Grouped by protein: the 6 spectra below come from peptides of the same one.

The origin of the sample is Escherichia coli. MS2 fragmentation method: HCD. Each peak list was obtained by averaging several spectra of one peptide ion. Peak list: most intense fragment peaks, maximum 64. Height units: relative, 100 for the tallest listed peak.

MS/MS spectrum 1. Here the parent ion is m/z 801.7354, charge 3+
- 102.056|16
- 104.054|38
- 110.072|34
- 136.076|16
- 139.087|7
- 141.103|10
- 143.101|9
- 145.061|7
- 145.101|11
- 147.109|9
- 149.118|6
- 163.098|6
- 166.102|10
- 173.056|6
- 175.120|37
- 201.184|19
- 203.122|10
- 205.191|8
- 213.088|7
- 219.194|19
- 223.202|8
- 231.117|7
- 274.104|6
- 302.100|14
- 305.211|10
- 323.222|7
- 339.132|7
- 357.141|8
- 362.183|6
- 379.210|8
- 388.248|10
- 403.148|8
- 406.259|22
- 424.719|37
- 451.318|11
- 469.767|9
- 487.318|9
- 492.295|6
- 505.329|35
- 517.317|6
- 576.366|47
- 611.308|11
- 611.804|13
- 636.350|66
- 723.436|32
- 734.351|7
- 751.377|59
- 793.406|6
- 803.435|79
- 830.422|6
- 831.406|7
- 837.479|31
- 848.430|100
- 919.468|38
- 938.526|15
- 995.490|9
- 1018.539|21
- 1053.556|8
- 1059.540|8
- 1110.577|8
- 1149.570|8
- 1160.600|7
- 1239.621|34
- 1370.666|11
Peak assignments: 175.12 y1, 379.21 y3, 492.30 y4, 636.35 y6, 751.38 y7, 848.43 y8, 424.72 y8++, 919.47 y9, 1018.54 y10, 406.26 b1, 505.33 b2, 576.37 b3, 723.44 b4, 837.48 b5, 938.53 b6, 362.18 y3-NH3, 734.35 y7-NH3, 830.42 y8-H2O, 831.41 y8-NH3, 487.32 b2-H2O, 145.06 GS internal, 173.06 N[+0.9840]G internal, 213.09 PN[+0.9840] internal, 357.14 PN[+0.9840]GS internal, 102.06 Imm-E, 104.05 Imm-M, 305.21 intact tag
Sequences that fit:
- [+304.2054]-TVAFNTNGEM[+15.9949]VAPN[+0.9840]GSIGFR (confidence 0.99)

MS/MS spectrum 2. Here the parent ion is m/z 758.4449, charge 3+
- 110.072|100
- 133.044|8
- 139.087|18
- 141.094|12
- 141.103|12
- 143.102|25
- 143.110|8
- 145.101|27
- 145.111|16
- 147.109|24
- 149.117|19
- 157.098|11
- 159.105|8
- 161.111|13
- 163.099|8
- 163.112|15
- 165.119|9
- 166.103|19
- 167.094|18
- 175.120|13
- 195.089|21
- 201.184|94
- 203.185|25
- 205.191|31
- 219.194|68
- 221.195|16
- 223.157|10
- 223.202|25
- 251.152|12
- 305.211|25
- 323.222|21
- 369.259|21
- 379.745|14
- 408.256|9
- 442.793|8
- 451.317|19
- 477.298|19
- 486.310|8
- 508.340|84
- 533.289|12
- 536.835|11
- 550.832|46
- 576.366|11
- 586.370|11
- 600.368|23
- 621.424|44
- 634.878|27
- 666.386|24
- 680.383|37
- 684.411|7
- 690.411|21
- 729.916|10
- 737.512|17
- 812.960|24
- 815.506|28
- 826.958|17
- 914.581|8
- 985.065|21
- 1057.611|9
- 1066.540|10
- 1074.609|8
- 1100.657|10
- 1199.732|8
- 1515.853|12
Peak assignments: 451.32 y1, 508.34 y2, 621.42 y3, 379.75 y4++, 815.51 y5, 408.26 y5++, 914.58 y6, 1074.61 y7, 737.51 b1, 369.26 b1++, 442.79 b2++, 486.31 b3++, 1100.66 b4, 550.83 b4++, 1199.73 b5, 600.37 b5++, 680.38 b6++, 729.92 b7++, 1515.85 b8, 826.96 b9++, 157.10 VG internal, 167.09 GH-CO internal, 195.09 GH internal, 223.16 HL-CO internal, 251.15 HL internal, 110.07 Imm-H, 133.04 Imm-C(cam), 305.21 intact tag
Sequences that fit:
- [+304.2054]-K[+304.2054]FSEVC[+57.0215]VGHLGK[+304.2054] (confidence 0.99)

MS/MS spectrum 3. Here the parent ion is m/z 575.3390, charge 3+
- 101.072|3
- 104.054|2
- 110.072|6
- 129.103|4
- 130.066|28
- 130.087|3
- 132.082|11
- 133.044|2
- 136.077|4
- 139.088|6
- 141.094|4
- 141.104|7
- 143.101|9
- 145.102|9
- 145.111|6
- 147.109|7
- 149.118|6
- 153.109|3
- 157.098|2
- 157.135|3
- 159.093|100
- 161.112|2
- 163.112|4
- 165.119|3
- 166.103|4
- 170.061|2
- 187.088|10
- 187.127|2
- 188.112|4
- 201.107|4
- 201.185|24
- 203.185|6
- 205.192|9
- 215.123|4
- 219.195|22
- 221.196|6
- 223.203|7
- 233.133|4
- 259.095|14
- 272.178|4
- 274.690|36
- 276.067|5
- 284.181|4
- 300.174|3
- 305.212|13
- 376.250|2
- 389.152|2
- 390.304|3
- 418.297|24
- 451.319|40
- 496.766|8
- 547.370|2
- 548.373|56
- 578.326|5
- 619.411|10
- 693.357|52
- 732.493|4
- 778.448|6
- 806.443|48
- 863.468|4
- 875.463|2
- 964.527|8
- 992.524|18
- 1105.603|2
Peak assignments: 451.32 y1, 548.37 y2, 274.69 y2++, 619.41 y3, 732.49 y4, 418.30 b1, 578.33 b2, 693.36 b3, 806.44 b4, 992.52 b5, 1105.60 b6, 390.30 a1, 778.45 a4, 964.53 a5, 272.18 LW-CO internal, 276.07 C[+57.0215]D internal, 300.17 LW internal, 389.15 C[+57.0215]DL internal, 133.04 Imm-C(cam), 159.09 Imm-W, 305.21 intact tag
Sequences that fit:
- [+304.2054]-LC[+57.0215]DLWLAPK[+304.2054] (confidence 0.99)

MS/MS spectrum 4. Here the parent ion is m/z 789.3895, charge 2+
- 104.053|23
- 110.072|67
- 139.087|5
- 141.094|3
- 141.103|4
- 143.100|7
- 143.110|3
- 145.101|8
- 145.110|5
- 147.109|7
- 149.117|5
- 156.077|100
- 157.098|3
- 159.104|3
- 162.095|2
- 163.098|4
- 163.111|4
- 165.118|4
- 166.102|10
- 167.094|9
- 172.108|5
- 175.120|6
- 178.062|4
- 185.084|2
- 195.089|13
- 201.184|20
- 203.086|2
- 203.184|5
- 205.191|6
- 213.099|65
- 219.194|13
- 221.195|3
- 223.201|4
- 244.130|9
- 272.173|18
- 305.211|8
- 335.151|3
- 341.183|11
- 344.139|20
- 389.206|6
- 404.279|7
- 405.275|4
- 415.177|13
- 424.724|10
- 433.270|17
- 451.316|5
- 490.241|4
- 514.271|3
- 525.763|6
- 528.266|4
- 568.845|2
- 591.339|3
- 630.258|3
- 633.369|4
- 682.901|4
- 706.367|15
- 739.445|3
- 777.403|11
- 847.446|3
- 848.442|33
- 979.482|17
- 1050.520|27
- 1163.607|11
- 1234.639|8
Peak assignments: 156.08 y1, 213.10 y2, 344.14 y3, 415.18 y4, 528.27 y5, 433.27 b1, 591.34 b3, 706.37 b4, 777.40 b5, 848.44 b6, 979.48 b7, 1050.52 b8, 1163.61 b9, 1234.64 b10, 195.09 y2-H2O, 405.28 a1, 203.09 AM internal, 104.05 Imm-M, 110.07 Imm-H, 305.21 intact tag
Sequences that fit:
- [+304.2054]-QGTDAAMALAMGH (confidence 0.99)

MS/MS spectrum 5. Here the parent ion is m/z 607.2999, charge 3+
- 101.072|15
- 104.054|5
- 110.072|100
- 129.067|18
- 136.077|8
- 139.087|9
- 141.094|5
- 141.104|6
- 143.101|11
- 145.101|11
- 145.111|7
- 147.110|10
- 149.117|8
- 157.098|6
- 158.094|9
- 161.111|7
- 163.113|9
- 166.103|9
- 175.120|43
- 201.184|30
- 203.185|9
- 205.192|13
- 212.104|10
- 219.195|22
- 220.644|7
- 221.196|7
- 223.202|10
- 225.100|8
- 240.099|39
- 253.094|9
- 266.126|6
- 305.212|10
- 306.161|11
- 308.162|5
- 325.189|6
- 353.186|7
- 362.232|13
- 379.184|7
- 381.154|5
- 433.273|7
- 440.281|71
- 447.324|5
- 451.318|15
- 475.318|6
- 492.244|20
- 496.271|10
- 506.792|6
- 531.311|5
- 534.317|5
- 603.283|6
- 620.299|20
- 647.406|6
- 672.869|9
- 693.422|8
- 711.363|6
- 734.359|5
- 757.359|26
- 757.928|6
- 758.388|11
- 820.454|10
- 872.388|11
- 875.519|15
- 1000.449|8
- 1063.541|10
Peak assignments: 175.12 y1, 306.16 y2, 492.24 y3, 620.30 y4, 757.36 y5, 379.18 y5++, 872.39 y6, 1000.45 y7, 820.45 b4, 1063.54 b6, 158.09 y1-NH3, 381.15 QDH internal, 101.07 Imm-Q, 104.05 Imm-M, 110.07 Imm-H, 136.08 Imm-Y, 305.21 intact tag
Sequences that fit:
- [+304.2054]-Q[-17.0265]QLYQDHQWMR (confidence 0.99)

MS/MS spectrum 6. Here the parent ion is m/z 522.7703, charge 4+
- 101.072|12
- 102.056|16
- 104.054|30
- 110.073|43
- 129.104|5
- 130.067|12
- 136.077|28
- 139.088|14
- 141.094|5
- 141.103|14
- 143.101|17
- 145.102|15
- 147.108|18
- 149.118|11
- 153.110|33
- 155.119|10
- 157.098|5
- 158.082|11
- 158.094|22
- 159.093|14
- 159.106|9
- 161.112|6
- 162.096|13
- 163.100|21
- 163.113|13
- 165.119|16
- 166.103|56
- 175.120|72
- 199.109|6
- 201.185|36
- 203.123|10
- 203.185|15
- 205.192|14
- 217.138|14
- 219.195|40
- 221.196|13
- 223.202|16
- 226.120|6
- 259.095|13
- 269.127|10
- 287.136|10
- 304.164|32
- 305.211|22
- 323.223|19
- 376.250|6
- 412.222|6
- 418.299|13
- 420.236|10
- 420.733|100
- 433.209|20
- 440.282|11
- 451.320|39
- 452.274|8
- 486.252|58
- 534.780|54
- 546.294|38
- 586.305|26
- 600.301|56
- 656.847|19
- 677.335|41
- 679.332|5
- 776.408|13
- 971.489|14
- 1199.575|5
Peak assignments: 175.12 y1, 304.16 y2, 433.21 y3, 546.29 y4, 677.34 y5, 776.41 y6, 420.73 b4++, 971.49 b5, 486.25 b5++, 534.78 b6++, 600.30 b7++, 656.85 b8++, 158.09 y1-NH3, 287.14 y2-NH3, 412.22 b4-NH3++, 259.10 EE internal, 102.06 Imm-E, 104.05 Imm-M, 136.08 Imm-Y, 305.21 intact tag
Sequences that fit:
- [+304.2054]-RYTDMPMLVMLEER (confidence 0.99)

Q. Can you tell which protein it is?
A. Respiratory nitrate reductase 1 alpha chain (narG, P09152).

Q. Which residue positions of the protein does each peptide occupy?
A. LCDLWLAPK (291-299), QGTDAAMALAMGH (300-312), RYTDMPMLVMLEER (333-346), TVAFNTNGEMVAPNGSIGFR (375-394), KFSEVCVGHLGK (833-844), QQLYQDHQWMR (1043-1053).

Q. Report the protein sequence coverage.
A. 6% of the sequence (79 out of 1247 residues).